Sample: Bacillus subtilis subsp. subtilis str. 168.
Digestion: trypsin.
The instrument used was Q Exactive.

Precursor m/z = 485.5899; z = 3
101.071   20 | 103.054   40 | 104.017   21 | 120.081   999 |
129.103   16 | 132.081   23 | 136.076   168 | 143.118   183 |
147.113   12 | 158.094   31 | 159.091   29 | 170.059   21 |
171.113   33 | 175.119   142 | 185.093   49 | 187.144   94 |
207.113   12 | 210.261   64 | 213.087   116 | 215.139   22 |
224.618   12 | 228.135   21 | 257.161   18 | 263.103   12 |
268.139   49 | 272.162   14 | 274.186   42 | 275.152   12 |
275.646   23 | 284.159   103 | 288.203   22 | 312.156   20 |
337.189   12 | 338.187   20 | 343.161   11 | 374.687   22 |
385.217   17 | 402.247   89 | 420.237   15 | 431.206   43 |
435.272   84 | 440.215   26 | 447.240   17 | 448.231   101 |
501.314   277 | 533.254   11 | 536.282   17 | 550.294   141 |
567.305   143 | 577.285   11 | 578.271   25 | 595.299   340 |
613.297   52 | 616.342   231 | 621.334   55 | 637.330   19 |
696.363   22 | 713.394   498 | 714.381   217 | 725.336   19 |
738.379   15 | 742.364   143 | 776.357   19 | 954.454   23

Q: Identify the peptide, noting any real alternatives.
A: QRYFFPDVQVR (99%)

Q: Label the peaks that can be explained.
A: 120.081 (imm. F) | 713.394 (y6) | 595.299 (b4) | 501.314 (y4) | 616.342 (y5) | 136.076 (imm. Y) | 567.305 (a4) | 742.364 (b5) | 175.119 (y1) | 213.087 (int PD) | 448.231 (b3) | 402.247 (y3) | 268.139 (b2-NH3) | 185.093 (int PD-CO) | 431.206 (b3-NH3) | 274.186 (y2) | 158.094 (y1-NH3) | 440.215 (int PDVQ) | 578.271 (b4-NH3) | 954.454 (b7) | 696.363 (y6-NH3) | 228.135 (int VQ) | 312.156 (int PDV) | 101.071 (a1) | 725.336 (b5-NH3) | 257.161 (y2-NH3) | 385.217 (y3-NH3) | 420.237 (a3) | 224.618 (b3^2+) | 577.285 (b4-H2O) | 343.161 (int DVQ)

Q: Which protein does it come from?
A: Aryl-phospho-beta-D-glucosidase BglA (bglA, P42973), residues 262 to 272.

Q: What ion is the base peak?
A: The peak at m/z 120.081 belongs to imm. F, i.e. the immonium ion of phenylalanine.